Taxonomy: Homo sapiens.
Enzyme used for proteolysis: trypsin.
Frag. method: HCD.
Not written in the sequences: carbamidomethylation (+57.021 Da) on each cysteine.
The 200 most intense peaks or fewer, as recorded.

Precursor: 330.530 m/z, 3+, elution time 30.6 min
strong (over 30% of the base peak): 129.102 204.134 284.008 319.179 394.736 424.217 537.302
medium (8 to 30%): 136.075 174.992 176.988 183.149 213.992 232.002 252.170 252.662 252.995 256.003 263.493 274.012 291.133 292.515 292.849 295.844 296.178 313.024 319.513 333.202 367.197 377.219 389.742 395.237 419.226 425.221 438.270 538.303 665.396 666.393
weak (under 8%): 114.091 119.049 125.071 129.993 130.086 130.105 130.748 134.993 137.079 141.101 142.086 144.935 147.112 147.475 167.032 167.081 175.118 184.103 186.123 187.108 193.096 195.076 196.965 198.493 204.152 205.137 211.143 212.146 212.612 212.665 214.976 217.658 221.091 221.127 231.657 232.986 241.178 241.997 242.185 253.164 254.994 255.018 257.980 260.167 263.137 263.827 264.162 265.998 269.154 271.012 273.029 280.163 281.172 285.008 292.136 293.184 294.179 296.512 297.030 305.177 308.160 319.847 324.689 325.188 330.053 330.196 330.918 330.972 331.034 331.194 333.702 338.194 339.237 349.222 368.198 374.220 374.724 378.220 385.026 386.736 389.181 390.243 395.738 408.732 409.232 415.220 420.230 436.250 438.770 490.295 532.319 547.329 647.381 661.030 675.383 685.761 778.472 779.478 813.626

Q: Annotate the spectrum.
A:
  424.217 y4+
  129.102 y1-H2O+
  204.134 y2+
  537.302 y5+
  292.515 y8+++
  136.075 Imm-Y
  367.197 y3+
  665.396 y6+
  425.221 y4+ 13C
  292.849 y8+++ 13C
  538.303 y5+ 13C
  333.202 y6++
  438.270 y8++
  389.742 y7++
  438.770 y8++ 13C
  147.112 y1+
  186.123 y2-H2O+
  212.612 y4++
  293.184 y8+++ 13C2
  778.472 y7+
  368.198 y3+ 13C
  333.702 y6++ 13C
  130.086 y1-NH3+
  308.160 b3-NH3+
  187.108 y2-NH3+
  390.243 y7++ 13C
  324.689 y6-NH3++
  195.076 b2-NH3+
  436.250 b4-NH3+
  205.137 y2+ 13C
  325.188 y6-NH3++ 13C
  260.167 y7+++
  779.478 y7+ 13C
  130.105 y1-H2O+ 13C
  339.237 PIK internal
  184.103 y3++
  269.154 y5++
  137.079 Imm-Y 13C

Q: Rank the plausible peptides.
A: NPIKIGYGK (confidence 0.99)